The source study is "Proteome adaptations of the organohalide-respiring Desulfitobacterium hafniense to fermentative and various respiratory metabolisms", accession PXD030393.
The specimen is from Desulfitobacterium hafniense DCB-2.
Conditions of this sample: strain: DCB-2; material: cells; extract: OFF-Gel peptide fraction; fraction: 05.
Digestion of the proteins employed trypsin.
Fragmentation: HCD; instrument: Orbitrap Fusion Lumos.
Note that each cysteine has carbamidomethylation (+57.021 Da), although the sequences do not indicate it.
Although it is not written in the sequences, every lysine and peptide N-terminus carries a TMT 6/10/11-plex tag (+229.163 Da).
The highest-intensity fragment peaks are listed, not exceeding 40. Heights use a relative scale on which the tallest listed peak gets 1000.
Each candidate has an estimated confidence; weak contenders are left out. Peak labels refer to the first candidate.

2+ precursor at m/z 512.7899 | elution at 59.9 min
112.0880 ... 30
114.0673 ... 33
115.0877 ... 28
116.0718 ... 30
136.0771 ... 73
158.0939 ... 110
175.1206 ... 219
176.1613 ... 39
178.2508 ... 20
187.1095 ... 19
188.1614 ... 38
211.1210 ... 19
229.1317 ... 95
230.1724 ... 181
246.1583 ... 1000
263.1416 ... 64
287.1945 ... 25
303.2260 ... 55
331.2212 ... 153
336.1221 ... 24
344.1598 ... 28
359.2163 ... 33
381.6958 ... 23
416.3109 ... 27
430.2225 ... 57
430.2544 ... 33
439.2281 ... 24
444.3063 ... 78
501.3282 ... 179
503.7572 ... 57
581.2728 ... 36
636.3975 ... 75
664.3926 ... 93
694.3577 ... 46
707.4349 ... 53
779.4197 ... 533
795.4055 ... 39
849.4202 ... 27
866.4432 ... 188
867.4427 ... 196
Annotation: 175.1206 is y1 +R; 246.1583 is y2 +A; 581.2728 is y5 +GYN[Deamidated]; 694.3577 is y6 +L; 331.2212 is b1 +T; 444.3063 is b2 +L; 501.3282 is b3 +G; 664.3926 is b4 +Y; 779.4197 is b5 +N[Deamidated]; 158.0939 is y1-NH3; 229.1317 is y2-NH3; 344.1598 is y3-NH3; 303.2260 is a1; 416.3109 is a2; 636.3975 is a4; 336.1221 is internal GYN[Deamidated]; 112.0880 is R-NH3 immonium; 136.0771 is Y immonium; 230.1724 is whole tag
Top hit: TLGYN[Deamidated]AR, probability 0.99
Explained intensity: 74%; Bond coverage: 6 of 6; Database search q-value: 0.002; Observed mass: 1023.565 Da